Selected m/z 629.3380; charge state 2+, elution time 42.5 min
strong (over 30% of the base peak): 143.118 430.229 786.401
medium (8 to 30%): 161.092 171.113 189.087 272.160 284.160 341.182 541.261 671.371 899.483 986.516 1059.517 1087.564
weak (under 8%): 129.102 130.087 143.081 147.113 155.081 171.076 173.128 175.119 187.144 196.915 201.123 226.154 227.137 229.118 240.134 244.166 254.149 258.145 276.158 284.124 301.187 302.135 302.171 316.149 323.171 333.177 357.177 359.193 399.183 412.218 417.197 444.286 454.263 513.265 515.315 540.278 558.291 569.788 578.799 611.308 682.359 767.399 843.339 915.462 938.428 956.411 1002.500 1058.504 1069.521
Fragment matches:
- 147.11: y1 +K
- 276.16: y2 +E
- 333.18: y3 +G
- 430.23: y4 +P
- 558.29: y5 +Q
- 671.37: y6 +L
- 786.40: y7 +D
- 899.48: y8 +L
- 986.52: y9 +S
- 1087.56: y10 +T
- 171.11: b2 +GI
- 272.16: b3 +T
- 359.19: b4 +S
- 129.10: y1-H2O
- 130.09: y1-NH3
- 258.15: y2-H2O
- 316.15: y3-NH3
- 412.22: y4-H2O
- 540.28: y5-H2O
- 541.26: y5-NH3
- 254.15: b3-H2O
- 341.18: b4-H2O
- 454.26: b5-H2O
- 143.12: a2
- 244.17: a3
- 155.08: internal-PG
- 161.09: internal-TS-CO
- 171.08: internal-TS-H2O
- 173.13: internal-SL-CO
- 189.09: internal-TS
- 201.12: internal-SL
- 229.12: internal-LD
- 284.12: internal-PGE
- 284.16: internal-ITS-H2O
- 302.17: internal-ITS
- 357.18: internal-DLQ
- 417.20: internal-TSLD
Candidate sequences: {"GITSLDLQPGEK": "very high"}
Modified residues: none | Calculated monoisotopic mass: 1256.6612 Da | Precursor mass error: +0.2 ppm | Matched intensity: 85% | Backbone bonds with an ion: 10 of 11 | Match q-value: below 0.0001 | Neutral mass: 1256.661 Da | Stretches of unproven order: G1-I2

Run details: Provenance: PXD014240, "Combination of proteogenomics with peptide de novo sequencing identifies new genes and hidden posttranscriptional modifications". Sample species: Sordaria macrospora. Recorded for this sample: strain: R19027 (wild type); genotype: wild type; genome: PRJNA391581; material: mycelium; time: 7 days; medium: BMM liquid medium; method: trypsin digestion, pH 8. Enzymatic digestion was performed using trypsin.